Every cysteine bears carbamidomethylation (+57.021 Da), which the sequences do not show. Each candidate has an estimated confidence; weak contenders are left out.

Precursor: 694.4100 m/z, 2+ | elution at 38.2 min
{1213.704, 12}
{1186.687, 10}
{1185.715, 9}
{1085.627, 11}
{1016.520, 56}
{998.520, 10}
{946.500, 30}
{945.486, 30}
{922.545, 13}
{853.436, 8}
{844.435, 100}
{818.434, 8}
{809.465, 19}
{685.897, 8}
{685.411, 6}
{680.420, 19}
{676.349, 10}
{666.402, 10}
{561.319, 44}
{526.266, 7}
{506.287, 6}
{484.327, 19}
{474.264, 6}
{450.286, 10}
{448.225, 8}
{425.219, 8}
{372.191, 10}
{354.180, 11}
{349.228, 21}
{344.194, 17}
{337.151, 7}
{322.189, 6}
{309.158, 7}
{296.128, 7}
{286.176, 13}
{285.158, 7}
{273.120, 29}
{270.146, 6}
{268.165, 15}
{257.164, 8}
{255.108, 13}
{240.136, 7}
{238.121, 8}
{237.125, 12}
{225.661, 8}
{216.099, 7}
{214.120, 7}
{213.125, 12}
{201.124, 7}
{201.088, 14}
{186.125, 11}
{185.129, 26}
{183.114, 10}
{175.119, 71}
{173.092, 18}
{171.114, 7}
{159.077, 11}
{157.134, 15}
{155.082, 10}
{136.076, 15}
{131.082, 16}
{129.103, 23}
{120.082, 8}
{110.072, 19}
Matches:
* IATYLEGRPVLR, probability 90%
PTMs: none; Theoretical neutral mass: 1386.7983 Da; Bond coverage: 5 of 11; Observed mass: 1386.805 Da
Peak identities:
imm. Y 136.08
a2 157.13
y1 175.12
b2 185.13
b3-H2O 268.17
b3 286.18
y6++ 349.23
y4 484.33
y6-NH3 680.42
parent-NH3++ 685.90
y7-NH3 809.47
y8-NH3 922.55
b11 1213.70

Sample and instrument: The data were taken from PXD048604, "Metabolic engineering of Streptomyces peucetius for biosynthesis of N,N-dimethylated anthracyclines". Origin (species): Streptomyces peucetius subsp. caesius. The enzyme used for digestion was trypsin. MS/MS on Q Exactive HF, fragmentation by HCD.